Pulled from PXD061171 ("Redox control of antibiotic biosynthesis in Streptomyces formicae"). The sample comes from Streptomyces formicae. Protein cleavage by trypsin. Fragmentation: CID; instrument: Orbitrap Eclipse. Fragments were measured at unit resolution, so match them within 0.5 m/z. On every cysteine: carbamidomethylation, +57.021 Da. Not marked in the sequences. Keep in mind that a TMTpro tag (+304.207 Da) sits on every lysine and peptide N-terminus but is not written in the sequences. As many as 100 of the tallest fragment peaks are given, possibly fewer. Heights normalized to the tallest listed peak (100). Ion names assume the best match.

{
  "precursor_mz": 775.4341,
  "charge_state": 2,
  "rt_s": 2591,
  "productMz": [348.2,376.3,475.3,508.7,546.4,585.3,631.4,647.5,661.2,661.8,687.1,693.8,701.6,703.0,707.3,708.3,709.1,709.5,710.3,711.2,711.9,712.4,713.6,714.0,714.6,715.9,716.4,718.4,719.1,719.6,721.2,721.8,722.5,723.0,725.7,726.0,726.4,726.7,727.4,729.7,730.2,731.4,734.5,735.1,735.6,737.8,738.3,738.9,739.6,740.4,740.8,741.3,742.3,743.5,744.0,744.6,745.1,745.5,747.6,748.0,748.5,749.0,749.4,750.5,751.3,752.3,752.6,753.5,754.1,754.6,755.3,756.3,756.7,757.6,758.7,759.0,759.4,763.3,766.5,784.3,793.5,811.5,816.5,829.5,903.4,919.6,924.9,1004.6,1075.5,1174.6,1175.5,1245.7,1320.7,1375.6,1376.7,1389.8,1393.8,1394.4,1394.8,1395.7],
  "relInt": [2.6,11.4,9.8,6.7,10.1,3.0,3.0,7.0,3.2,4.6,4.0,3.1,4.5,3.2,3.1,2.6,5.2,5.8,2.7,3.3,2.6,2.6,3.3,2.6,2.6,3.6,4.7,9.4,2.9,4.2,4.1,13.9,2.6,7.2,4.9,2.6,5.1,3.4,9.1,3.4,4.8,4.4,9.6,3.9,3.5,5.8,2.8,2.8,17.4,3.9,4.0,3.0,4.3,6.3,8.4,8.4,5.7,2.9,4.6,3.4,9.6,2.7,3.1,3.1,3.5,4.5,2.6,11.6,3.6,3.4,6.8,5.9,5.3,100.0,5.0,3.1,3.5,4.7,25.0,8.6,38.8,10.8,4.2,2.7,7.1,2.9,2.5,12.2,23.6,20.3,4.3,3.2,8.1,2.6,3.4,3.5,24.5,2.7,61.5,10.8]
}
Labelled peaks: 631.4 y7, 903.4 y11, 1004.6 y12 +T, 1075.5 y13 +A, 1174.6 y14 +V, 376.3 b1 +A, 475.3 b2 +V, 546.4 b3 +A, 647.5 b4 +T, 734.5 b5 +S, 919.6 b8 +GGA, 716.4 b5-H2O, 766.5 parent-H2O++, 1175.5 y14 M+1
Proposed peptide: AVATSGGAGATAGVR
Confidence: 0.99
PTMs: only the fixed ones
Molecular formula: C58[13C]7H113N19[15N]2O22
Precursor mass error: -0.5 ppm
Share of listed intensity explained: 20%
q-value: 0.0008
Taxon: Streptomyces formicae